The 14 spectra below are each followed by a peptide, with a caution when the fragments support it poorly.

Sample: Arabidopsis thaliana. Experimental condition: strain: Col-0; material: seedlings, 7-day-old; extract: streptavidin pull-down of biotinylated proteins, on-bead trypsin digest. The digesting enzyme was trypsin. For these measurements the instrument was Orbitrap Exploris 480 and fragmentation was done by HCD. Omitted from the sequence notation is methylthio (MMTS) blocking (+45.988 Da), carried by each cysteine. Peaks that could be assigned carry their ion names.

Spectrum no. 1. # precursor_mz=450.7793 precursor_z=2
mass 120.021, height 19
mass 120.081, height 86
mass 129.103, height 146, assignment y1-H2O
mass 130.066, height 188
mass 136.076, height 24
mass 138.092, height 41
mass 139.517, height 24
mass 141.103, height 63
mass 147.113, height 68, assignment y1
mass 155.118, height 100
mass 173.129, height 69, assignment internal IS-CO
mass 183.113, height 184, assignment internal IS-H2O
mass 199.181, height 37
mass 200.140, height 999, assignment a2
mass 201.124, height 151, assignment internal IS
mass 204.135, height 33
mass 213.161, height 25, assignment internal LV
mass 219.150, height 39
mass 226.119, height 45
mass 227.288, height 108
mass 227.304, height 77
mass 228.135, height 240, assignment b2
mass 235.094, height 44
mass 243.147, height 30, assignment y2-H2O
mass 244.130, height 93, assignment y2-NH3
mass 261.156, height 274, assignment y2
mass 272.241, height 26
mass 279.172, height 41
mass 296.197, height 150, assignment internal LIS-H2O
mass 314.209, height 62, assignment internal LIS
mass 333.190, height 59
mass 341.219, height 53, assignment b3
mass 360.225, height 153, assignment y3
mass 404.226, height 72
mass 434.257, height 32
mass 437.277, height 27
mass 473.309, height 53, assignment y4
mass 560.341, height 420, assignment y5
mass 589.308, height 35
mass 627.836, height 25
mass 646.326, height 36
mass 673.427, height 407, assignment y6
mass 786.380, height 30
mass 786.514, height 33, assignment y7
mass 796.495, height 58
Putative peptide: NLISLVNK
Estimated probability: 99%
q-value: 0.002 | Measured neutral mass: 899.544 Da

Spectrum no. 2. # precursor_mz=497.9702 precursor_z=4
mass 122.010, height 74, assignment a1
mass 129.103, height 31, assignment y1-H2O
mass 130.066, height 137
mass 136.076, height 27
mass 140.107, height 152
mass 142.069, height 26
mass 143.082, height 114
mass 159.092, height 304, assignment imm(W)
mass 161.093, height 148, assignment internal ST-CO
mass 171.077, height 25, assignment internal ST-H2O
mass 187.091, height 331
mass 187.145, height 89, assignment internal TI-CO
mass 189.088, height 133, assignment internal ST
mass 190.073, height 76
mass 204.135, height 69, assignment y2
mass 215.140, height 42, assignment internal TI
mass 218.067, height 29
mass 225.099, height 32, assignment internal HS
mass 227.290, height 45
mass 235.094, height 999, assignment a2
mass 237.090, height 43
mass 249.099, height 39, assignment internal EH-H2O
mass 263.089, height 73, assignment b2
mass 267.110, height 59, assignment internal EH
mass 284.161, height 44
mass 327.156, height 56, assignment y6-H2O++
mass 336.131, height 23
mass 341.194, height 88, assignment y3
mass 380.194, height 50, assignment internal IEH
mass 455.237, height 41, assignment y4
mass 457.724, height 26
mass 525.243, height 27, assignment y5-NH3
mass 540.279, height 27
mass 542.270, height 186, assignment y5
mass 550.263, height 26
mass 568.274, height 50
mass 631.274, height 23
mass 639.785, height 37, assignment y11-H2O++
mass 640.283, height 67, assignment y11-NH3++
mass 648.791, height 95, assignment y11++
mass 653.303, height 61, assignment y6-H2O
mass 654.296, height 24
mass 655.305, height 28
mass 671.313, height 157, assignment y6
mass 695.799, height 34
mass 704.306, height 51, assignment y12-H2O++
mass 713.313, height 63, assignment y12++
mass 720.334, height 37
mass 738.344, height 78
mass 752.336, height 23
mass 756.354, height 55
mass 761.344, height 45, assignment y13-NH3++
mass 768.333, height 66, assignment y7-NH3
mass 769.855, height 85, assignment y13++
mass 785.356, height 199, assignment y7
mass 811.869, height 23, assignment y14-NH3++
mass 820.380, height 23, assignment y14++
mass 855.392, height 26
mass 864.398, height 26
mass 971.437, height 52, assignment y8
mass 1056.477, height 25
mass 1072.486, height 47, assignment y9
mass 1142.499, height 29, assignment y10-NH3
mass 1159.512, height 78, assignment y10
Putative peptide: CISTIEHSTWNESNHGK
Estimated probability: 99%
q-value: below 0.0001 | Measured neutral mass: 1987.852 Da

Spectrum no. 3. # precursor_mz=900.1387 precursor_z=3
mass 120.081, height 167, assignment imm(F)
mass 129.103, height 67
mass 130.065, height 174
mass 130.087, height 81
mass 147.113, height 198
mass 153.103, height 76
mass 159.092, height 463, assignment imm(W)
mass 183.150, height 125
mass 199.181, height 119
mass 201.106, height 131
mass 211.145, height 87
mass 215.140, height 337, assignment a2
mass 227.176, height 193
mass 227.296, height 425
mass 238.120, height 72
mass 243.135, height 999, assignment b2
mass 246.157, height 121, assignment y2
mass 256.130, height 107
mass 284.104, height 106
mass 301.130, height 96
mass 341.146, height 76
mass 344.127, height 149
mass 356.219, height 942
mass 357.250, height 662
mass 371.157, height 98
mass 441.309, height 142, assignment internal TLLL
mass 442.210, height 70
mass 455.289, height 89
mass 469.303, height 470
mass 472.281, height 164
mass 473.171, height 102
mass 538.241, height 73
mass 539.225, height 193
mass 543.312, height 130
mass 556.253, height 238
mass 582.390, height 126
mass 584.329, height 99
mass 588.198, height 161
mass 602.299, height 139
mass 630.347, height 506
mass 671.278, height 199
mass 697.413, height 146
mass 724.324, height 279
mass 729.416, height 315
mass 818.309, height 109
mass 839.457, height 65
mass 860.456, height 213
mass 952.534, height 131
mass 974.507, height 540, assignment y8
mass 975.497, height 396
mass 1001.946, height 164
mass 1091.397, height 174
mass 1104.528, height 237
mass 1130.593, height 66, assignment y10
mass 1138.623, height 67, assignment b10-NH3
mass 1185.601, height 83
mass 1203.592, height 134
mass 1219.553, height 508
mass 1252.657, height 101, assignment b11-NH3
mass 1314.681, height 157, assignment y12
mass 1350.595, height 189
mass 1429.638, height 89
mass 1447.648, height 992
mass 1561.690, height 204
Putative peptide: ELWTLLLSAQNNPSGVPQQFLDAR at M+1
Estimated probability: 40%
Measured neutral mass: 2697.394 Da (M+1 peak)

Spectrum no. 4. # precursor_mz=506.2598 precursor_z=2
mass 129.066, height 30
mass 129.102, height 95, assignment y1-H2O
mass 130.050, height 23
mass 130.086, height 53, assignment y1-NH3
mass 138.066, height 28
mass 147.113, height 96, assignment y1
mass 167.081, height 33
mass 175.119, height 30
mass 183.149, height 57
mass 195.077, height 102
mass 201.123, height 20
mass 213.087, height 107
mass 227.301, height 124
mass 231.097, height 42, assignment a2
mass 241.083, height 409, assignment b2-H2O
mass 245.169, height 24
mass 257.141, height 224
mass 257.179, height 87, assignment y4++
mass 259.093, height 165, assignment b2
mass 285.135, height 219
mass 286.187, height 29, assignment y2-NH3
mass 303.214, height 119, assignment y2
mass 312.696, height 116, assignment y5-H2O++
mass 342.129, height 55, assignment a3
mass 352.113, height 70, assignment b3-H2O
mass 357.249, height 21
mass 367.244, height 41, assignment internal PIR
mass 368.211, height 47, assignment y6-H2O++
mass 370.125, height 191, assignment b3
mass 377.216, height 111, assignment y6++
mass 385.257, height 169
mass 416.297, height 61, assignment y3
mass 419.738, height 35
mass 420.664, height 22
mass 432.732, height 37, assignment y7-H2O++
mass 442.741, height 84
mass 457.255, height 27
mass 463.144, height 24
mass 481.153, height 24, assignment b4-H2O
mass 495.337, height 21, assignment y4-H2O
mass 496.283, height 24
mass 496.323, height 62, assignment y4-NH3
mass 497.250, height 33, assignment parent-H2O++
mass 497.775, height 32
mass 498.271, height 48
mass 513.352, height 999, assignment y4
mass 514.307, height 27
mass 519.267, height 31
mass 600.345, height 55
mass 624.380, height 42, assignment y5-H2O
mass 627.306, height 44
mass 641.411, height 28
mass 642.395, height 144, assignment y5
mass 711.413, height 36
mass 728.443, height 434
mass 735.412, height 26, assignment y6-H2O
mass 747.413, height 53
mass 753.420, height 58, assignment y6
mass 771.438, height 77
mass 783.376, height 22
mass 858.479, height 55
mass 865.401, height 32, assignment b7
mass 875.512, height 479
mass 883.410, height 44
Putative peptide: EEE[-18.0106]EPIRK
Estimated probability: 90%
Measured neutral mass: 1010.505 Da

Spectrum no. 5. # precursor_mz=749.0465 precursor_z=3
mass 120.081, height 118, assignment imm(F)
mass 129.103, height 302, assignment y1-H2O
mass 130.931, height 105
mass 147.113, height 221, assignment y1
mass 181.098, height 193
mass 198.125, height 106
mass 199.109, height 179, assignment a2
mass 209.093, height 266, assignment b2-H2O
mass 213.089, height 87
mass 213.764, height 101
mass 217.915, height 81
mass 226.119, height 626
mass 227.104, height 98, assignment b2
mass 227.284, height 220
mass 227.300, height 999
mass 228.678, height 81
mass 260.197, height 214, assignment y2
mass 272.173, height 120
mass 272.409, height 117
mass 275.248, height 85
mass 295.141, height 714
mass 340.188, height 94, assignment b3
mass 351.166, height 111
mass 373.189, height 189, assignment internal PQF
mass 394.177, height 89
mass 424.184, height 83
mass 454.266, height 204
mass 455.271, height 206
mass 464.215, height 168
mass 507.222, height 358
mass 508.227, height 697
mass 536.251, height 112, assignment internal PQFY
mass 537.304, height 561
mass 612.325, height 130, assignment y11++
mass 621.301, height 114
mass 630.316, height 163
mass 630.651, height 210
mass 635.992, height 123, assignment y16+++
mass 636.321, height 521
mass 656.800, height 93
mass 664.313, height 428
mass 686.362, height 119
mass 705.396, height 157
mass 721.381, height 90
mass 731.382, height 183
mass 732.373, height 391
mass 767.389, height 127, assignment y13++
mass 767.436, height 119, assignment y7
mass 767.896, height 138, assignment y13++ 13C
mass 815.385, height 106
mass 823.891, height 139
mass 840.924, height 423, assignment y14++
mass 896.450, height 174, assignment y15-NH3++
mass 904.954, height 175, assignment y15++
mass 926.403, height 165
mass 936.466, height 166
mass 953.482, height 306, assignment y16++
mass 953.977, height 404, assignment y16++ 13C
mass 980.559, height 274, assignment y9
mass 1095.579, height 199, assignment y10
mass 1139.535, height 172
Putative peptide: EPIPQFYFQN[+0.9840]GRPPPSEIK
Estimated probability: 98%
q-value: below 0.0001 | Measured neutral mass: 2244.118 Da

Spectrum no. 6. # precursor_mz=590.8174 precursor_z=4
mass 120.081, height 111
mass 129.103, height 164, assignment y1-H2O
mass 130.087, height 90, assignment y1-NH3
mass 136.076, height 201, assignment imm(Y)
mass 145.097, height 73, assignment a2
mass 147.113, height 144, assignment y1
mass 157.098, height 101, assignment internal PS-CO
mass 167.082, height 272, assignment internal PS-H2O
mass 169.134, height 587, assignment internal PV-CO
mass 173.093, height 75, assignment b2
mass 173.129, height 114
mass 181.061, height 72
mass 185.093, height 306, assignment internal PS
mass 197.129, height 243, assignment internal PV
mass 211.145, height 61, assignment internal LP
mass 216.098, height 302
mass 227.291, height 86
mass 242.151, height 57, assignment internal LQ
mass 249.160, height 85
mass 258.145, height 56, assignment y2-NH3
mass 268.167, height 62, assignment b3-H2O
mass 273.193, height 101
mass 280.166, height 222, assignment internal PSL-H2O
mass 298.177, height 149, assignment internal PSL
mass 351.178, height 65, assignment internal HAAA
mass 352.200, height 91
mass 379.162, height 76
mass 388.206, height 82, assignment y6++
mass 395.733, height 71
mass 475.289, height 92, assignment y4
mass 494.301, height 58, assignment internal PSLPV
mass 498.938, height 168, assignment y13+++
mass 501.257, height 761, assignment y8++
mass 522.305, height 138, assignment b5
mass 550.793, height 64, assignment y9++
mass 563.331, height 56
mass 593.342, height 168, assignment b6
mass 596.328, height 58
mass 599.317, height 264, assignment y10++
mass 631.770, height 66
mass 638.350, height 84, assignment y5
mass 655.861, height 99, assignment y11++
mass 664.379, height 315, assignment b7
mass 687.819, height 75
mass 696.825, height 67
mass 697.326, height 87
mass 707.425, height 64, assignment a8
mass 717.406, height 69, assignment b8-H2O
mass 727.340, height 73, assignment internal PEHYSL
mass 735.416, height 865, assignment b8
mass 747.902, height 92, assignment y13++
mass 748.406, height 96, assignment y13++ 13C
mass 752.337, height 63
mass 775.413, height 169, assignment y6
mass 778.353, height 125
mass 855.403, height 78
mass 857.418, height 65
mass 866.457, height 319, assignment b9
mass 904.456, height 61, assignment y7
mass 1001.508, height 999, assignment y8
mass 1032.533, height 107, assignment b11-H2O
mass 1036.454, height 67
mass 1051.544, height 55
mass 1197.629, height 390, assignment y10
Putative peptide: ATLVHAAAMPSLPVPEHYSLQK
Estimated probability: 99%
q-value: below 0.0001 | Measured neutral mass: 2359.240 Da

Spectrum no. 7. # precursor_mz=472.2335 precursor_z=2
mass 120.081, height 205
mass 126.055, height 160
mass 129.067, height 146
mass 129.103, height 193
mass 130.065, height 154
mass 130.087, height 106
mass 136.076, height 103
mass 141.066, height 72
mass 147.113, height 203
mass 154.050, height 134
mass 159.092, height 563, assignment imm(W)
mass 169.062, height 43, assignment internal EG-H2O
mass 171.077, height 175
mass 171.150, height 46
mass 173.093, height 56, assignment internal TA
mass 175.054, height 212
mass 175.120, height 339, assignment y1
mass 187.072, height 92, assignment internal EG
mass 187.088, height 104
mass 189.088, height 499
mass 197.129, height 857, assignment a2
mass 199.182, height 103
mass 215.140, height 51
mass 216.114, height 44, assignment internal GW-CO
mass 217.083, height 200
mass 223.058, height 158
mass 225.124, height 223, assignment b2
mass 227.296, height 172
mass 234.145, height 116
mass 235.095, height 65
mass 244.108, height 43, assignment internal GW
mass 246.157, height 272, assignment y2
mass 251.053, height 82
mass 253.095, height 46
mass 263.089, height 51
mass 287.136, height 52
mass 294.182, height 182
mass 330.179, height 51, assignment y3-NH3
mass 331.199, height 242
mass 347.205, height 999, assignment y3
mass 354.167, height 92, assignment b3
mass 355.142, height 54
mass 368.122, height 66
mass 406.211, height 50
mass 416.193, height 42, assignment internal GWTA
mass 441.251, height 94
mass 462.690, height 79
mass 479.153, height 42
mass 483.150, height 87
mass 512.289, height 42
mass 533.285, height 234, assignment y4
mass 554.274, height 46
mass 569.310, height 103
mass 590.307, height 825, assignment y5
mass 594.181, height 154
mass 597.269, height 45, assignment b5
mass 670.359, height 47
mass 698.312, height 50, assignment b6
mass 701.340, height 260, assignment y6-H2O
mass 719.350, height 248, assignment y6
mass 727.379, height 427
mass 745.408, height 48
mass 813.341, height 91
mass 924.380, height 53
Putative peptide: [-18.0106]-EIEGWTAR
Estimated probability: 75%
Measured neutral mass: 942.452 Da

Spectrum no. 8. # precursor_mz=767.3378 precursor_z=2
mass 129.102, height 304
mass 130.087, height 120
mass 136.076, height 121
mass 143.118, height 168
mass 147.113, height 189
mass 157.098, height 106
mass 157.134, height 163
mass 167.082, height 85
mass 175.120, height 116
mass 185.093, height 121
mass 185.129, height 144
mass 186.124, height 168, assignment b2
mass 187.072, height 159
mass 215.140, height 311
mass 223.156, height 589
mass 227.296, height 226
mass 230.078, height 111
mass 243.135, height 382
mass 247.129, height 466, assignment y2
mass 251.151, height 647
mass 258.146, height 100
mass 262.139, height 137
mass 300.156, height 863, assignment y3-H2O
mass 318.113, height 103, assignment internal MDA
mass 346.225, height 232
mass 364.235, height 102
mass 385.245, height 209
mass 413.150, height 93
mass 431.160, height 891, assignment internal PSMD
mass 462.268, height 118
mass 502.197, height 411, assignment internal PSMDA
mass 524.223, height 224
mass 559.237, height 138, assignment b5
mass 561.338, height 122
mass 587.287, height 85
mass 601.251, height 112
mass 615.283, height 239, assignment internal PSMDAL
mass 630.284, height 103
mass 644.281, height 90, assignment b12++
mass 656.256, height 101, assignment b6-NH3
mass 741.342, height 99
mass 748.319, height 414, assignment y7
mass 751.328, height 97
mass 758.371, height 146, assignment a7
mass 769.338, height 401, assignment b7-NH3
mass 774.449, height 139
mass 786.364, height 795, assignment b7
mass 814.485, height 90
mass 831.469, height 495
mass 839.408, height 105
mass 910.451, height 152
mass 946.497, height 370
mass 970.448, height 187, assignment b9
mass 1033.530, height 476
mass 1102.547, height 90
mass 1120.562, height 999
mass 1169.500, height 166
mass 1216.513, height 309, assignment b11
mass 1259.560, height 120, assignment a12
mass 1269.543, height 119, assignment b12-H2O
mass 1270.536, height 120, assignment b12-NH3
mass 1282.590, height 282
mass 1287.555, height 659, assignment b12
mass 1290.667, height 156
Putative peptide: GKEEDNLPSMDALD
Estimated probability: 85%
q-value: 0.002 | Measured neutral mass: 1532.661 Da

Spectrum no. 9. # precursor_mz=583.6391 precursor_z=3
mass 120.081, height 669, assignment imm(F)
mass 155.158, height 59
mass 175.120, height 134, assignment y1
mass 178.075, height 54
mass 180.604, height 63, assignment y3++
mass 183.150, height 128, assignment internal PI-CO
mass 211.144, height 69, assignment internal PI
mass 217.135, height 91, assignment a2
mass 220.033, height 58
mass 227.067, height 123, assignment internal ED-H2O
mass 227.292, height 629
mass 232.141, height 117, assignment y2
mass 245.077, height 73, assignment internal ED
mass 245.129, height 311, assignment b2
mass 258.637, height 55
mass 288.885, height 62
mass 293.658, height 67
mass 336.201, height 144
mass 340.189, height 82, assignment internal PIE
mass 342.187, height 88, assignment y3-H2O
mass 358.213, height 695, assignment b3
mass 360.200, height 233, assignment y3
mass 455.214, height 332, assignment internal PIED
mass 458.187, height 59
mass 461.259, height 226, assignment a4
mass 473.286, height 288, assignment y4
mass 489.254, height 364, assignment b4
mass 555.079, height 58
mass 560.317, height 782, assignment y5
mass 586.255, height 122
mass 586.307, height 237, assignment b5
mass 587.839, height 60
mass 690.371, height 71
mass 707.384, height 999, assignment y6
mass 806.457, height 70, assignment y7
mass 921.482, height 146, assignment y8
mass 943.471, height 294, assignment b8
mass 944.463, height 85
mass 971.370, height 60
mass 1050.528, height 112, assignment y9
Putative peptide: PFLMPIEDVFSIQGR
Estimated probability: 99%
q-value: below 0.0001 | Measured neutral mass: 1747.895 Da

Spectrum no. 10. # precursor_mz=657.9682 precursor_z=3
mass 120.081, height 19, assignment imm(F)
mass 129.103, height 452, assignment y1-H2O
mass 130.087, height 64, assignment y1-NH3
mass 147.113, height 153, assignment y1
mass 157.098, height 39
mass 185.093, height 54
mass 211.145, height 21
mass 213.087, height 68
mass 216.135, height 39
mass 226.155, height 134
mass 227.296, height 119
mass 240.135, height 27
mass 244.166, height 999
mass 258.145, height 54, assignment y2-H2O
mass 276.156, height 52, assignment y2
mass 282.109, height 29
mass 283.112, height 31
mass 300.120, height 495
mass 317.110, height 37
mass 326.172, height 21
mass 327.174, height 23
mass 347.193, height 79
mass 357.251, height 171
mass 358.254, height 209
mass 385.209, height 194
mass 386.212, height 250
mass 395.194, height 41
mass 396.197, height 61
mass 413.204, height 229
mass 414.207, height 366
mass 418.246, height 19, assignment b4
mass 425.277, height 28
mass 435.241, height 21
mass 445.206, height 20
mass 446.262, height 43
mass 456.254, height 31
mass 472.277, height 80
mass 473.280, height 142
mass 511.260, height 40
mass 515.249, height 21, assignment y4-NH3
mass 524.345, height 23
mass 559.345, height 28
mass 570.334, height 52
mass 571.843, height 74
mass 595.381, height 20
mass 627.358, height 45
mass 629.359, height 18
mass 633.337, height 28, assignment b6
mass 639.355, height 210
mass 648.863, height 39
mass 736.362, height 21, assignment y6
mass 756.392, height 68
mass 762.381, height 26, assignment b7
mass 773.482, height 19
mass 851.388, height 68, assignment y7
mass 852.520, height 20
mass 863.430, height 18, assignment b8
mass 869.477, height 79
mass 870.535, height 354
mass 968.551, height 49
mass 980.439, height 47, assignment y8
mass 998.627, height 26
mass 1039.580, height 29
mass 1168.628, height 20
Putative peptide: KFAASQETEEN[+0.9840]GFQQEK
Estimated probability: 90%
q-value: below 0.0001 | Measured neutral mass: 1970.883 Da

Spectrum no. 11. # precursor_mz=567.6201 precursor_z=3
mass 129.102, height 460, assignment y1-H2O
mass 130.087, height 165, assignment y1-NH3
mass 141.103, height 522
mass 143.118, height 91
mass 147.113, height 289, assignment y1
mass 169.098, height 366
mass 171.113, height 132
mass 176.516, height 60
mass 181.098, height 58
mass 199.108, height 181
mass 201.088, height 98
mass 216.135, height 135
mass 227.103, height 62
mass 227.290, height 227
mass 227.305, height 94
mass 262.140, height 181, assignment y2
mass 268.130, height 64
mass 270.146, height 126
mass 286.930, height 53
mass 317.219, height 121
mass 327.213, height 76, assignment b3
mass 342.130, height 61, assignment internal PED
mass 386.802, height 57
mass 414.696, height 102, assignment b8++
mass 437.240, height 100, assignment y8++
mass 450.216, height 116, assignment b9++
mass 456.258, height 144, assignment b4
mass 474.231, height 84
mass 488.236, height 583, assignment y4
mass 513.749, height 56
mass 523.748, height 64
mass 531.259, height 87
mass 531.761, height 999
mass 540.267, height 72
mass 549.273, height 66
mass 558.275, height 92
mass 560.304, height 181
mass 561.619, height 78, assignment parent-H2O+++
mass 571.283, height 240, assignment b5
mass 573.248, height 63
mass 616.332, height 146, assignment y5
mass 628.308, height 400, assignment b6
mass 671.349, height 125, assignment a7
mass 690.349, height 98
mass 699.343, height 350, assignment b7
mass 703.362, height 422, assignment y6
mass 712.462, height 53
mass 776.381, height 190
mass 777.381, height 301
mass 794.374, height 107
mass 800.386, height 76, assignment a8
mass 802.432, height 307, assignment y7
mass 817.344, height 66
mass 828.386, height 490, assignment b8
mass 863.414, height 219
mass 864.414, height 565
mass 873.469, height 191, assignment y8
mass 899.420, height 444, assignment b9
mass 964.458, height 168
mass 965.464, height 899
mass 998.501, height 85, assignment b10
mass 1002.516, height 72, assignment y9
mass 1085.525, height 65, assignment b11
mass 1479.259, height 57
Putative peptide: RAVEN[+0.9840]GAEAVSKPEDK
Estimated probability: 99%
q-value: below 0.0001 | Measured neutral mass: 1699.838 Da

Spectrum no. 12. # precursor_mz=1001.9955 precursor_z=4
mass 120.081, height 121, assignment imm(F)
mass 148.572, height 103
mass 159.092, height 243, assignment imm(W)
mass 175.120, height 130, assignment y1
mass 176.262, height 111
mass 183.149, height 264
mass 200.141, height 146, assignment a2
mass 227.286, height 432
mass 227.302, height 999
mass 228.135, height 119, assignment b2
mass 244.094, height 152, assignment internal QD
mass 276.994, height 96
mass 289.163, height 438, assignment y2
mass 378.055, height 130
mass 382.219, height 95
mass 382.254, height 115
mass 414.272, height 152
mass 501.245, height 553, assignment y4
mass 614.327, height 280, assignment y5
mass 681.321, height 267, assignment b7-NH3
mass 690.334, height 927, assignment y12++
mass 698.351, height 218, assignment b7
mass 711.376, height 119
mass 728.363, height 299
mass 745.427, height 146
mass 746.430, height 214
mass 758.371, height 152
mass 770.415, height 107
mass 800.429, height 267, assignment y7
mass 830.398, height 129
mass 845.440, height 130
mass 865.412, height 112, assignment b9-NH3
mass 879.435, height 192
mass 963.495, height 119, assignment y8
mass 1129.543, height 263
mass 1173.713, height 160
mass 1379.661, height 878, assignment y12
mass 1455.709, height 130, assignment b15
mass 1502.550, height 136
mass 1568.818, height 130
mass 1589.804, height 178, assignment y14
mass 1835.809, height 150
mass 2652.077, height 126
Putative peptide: NLGQDGLPSSTASNILWSTGSLSEPIPN[+0.9840]GFYSVIPDNR
Estimated probability: 90%
Measured neutral mass: 4003.953 Da

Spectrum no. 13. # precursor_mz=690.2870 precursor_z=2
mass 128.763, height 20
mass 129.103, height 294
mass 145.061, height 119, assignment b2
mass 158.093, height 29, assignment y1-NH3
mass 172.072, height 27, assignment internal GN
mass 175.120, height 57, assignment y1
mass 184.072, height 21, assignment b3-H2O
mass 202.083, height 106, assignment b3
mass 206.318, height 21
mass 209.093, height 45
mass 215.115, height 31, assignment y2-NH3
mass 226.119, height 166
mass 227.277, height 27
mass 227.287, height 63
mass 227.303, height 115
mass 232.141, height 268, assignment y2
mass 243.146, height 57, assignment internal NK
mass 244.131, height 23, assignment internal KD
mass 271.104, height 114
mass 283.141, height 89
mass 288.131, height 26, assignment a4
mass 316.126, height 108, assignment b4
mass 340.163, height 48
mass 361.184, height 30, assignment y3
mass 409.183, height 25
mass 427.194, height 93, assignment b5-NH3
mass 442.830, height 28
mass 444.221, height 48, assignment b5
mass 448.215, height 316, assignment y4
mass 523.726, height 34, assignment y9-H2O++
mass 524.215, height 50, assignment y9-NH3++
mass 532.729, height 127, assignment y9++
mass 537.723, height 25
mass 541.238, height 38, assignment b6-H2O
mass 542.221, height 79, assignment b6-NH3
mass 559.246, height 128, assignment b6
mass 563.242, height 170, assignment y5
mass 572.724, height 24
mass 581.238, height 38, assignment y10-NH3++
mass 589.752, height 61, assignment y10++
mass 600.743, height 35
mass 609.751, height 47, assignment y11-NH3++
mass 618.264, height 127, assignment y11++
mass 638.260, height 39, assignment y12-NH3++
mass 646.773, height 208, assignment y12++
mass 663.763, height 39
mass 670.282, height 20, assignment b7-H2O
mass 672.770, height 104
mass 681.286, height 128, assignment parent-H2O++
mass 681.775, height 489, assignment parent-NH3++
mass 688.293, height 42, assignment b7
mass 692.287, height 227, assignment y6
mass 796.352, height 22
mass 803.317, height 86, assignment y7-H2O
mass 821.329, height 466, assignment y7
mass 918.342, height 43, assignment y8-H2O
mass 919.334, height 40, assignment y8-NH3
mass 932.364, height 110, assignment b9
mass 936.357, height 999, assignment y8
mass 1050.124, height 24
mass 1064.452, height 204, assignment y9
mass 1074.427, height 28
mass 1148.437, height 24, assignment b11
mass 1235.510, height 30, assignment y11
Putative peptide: SGGNKDEEDSEGR
Estimated probability: 99%
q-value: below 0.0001 | Measured neutral mass: 1378.559 Da

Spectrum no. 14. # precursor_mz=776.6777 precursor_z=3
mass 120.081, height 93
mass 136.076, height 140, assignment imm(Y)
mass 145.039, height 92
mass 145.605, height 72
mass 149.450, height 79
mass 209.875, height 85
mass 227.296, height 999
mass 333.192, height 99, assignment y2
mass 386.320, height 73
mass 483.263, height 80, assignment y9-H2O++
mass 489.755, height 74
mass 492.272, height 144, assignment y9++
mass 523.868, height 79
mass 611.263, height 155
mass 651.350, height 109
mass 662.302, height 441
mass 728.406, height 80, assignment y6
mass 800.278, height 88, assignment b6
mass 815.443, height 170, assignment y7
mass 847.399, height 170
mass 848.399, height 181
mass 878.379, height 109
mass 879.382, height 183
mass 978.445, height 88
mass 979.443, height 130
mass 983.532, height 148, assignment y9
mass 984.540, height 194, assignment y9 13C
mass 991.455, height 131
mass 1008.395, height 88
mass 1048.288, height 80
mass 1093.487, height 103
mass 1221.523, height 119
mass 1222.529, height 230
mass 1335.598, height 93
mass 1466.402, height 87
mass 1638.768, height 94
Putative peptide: YCQDMLPDGSTSPASPNAIWK at M+1
Estimated probability: 90%
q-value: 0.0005 | Measured neutral mass: 2327.011 Da (M+1 peak)